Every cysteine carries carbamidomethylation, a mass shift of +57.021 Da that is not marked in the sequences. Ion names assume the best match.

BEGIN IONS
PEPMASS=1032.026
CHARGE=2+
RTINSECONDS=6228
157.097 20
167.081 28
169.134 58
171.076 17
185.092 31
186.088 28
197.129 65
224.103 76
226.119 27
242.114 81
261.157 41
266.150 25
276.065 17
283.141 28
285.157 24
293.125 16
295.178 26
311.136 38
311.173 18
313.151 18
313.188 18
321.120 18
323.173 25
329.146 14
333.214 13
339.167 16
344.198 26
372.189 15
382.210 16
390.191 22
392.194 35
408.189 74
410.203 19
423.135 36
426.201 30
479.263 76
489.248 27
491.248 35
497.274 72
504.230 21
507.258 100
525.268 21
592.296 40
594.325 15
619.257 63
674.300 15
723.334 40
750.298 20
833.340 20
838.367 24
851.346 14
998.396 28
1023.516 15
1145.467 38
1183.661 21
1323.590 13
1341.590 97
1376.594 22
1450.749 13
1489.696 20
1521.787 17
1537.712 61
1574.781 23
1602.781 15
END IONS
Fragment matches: 186.088 is b2, 285.157 is b3, 838.367 is b8-NH3, 1574.781 is a14, 1376.594 is b12, 1489.696 is b13, 1521.787 is y13, 1602.781 is b14, 1023.516 is parent-NH3^2, 333.214 is y3, 1450.749 is y12
Candidates:
1) GQVEQANQELQELIQSVK + a sodium ion in place of a proton (+21.982 Da) (site open): toss-up, 40%

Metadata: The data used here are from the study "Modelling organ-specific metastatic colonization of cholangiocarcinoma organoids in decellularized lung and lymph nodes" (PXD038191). Taxon: Homo sapiens. The sample: material: decellularized lung tissue. enzyme=trypsin. Recorded with HCD fragmentation (instrument: Orbitrap Fusion Lumos).